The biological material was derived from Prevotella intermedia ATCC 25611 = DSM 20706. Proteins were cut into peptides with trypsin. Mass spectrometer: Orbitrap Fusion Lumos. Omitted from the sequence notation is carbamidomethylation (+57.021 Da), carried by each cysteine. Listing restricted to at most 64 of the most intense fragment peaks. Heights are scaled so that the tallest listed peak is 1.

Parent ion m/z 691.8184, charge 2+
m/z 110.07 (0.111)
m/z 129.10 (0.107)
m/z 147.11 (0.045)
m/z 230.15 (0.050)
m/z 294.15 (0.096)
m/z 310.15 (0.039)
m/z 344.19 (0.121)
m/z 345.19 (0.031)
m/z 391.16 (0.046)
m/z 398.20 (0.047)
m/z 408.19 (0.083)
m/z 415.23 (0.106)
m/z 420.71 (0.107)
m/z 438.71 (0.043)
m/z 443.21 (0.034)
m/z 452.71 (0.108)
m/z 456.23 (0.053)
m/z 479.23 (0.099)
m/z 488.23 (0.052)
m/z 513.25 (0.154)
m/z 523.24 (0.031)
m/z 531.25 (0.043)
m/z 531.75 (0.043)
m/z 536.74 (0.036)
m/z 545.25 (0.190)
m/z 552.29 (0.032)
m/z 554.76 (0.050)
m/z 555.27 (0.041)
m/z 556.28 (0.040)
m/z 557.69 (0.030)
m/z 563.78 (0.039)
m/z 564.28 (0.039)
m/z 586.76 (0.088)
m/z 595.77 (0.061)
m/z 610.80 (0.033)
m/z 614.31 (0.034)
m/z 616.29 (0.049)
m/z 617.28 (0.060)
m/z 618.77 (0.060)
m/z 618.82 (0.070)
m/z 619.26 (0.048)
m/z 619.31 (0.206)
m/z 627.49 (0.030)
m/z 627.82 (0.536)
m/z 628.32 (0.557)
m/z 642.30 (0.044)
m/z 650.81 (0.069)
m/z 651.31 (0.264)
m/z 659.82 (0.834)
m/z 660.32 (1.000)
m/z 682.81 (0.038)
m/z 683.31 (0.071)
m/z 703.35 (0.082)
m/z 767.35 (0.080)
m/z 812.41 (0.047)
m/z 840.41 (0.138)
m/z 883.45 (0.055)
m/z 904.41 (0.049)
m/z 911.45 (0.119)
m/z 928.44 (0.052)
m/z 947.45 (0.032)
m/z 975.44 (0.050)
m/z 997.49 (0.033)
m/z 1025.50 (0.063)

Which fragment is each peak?
147.11 y1 +K; 294.15 y2 +M[Oxidation]; 408.19 y3 +N; 479.23 y4 +A; 616.29 y5 +H; 767.35 b6; 904.41 b7 +H; 452.71 b7(2+); 975.44 b8 +A; 488.23 b8(2+); 545.25 b9(2+) +N; 618.77 b10(2+) +M[Oxidation]; 129.10 y1-18; 230.15 y2-64; 344.19 y3-64; 391.16 y3-17; 415.23 y4-64; 552.29 y5-64; 531.25 y9-18(2+); 556.28 b5-64; 703.35 b6-64; 840.41 b7-64; 911.45 b8-64; 1025.50 b9-64; 536.74 b9-17(2+); 947.45 a8; 659.82 precursor-64(2+); 682.81 precursor-18(2+); 683.31 precursor-17(2+); 110.07 imm H; 531.75 y9-18(2+) iso1; 660.32 precursor-64(2+) iso1

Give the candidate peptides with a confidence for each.
RM[Oxidation]SQTFHANM[Oxidation]K
How sure: almost certain